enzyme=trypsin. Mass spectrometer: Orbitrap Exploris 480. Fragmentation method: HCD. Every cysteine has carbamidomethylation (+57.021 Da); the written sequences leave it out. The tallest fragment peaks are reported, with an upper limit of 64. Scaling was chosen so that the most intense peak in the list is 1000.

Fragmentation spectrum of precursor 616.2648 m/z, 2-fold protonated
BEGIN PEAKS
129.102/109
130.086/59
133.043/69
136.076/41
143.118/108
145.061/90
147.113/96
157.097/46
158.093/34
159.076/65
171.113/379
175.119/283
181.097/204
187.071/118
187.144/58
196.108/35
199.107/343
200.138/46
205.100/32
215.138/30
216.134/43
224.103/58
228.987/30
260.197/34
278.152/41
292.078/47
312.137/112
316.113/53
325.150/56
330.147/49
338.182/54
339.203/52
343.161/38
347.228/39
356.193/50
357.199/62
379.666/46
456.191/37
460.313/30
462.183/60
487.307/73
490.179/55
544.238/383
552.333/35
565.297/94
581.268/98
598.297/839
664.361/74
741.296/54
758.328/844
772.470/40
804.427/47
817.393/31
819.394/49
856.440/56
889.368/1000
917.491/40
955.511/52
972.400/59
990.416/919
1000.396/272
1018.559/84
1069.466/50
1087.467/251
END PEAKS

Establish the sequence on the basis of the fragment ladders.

With m/z 616.2648 and charge 2+, the precursor has a neutral mass of 1230.515 Da.

The y ladder begins at 19.018 (water plus a proton) and is read from the C-terminus:
y1 175.119: +156.101 = R
y2 338.182: +163.063 = Y
y4 598.297: +260.115 = a gap that could be L/I + M(+15.99), or P + Y
y5 758.328: +160.031 = C(+57.02)
y6 889.368: +131.040 = M
y7 990.416: +101.048 = T
y8 1087.467: +97.051 = P
What remains between the final y ion and the whole peptide (MH+)? 144.06 = a gap that could be G + S

b ions, from the N-terminus, starting at a proton (1.007):
b2 145.061: +144.054 = a gap that could be G + S
b4 343.161: +198.100 = a gap that could be P + T

From these steps alone: {144.054}PTMC{260.115}YR.

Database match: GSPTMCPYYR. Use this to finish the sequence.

144.054 = GS (calculated 144.053)
260.115 = PY (calculated 260.116)
Its calculated mass is 1230.516 Da, and the precursor gives 1230.515.

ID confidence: near certain
Peak assignments: {"imm. C(cam)": 133.043, "imm. Y": 136.076, "b2": 145.061, "y1-NH3": 158.093, "int. PT-CO": 171.113, "y1": 175.119, "int. PT-H2O": 181.097, "int. PT": 199.107, "b3-H2O": 224.103, "int. MC": 292.078, "int. PTM-H2O": 312.137, "b4-H2O": 325.150, "int. PTM": 330.147, "y2": 338.182, "b4": 343.161, "y5++": 379.666, "b5-H2O": 456.191, "int. PTMC": 490.179, "y8++": 544.238, "y4-NH3": 581.268, "y4": 598.297, "y5-NH3": 741.296, "y5": 758.328, "y6": 889.368, "y7-H2O": 972.400, "y7": 990.416, "y8-H2O": 1069.466, "y8": 1087.467}